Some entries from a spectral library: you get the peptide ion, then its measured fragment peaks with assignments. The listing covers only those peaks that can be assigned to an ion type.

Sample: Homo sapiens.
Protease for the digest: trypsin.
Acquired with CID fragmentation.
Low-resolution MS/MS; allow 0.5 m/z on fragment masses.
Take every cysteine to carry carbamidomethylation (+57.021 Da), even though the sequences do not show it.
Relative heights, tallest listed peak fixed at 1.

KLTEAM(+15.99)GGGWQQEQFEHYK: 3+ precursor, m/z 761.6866
-----
576.38,0.09 [y4]
690.23,0.09 [b6]
723.41,0.16 [y5]
740.68,1.00 [y11^2+]
797.65,0.14 [y13^2+]
971.21,0.11 [y16^2+]
980.51,0.20 [y7]
981.67,0.13 [y7 M+1]
1021.68,0.33 [y17^2+]
1047.60,0.10 [b10]
1069.22,0.12 [b18^2+ or y18-H2O^2+]
1078.31,0.28 [y18^2+]
1108.55,0.09 [y8]
-----
Estimated confidence: 99%